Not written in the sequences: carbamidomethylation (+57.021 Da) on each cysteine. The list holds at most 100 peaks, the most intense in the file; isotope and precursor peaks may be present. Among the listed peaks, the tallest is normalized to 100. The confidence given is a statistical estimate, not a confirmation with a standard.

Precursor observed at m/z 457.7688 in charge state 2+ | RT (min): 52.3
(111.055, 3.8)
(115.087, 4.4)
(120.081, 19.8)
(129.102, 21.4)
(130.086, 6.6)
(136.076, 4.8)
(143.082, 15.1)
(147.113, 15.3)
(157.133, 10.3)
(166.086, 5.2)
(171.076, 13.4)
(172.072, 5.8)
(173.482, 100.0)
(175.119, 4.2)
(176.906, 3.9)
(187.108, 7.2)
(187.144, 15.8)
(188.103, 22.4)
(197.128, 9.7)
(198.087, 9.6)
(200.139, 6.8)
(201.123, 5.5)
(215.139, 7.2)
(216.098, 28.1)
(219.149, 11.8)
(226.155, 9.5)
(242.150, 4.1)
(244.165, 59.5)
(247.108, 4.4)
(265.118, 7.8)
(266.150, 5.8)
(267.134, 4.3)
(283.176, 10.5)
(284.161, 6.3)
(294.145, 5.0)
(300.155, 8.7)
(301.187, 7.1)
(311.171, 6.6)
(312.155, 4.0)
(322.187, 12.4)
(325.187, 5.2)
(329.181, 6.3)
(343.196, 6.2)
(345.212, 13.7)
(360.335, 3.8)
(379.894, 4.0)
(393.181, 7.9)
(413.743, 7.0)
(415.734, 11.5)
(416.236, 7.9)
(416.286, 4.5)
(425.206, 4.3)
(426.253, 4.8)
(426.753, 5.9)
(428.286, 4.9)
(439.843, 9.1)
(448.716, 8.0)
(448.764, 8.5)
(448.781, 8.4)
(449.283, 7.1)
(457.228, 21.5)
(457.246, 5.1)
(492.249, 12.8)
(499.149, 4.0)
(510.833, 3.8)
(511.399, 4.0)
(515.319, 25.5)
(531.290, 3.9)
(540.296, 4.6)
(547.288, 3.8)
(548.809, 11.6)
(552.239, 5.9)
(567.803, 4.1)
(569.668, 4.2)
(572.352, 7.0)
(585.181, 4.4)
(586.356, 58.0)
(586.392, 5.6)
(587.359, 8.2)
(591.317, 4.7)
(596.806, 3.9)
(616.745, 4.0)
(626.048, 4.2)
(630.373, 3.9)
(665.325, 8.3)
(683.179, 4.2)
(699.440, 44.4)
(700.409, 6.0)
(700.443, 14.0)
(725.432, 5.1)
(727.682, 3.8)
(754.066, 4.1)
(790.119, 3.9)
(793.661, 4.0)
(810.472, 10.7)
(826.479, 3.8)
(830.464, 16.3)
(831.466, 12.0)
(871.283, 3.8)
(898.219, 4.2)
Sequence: NTLAGLTPK
Assignment confidence: secure, 99%
PTMs: none | Monoisotopic mass: 913.5233 Da | Cleavages seen: 6 of 8 | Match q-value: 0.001 | Observed mass: 913.523 Da | Residues the ladder does not order: N1-T2, G5-L6
Peak annotations: 147.113 -> y(1), 244.165 -> y(2), 345.212 -> y(3), 515.319 -> y(5), 586.356 -> y(6), 699.440 -> y(7), 216.098 -> b(2), 329.181 -> b(3), 129.102 -> y(1)-H2O, 130.086 -> y(1)-NH3, 226.155 -> y(2)-H2O, 198.087 -> b(2)-H2O, 311.171 -> b(3)-H2O, 312.155 -> b(3)-NH3, 188.103 -> a(2), 301.187 -> a(3), 448.764 -> precursor-H2O++, 242.150 -> int(LAG), 343.196 -> int(TLAG), 587.359 -> y(6) iso1, 700.443 -> y(7) iso1

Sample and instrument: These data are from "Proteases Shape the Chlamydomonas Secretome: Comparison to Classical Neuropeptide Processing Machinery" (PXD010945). Biological source: Chlamydomonas reinhardtii. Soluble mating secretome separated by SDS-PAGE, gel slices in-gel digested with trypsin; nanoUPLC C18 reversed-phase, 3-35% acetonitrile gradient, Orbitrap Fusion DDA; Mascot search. The sample: material: soluble secretome of mating gametes; extract: SDS-PAGE gel slice, tryptic digest. For digestion, trypsin was used. For these measurements the instrument was Orbitrap Fusion and fragmentation was done by HCD.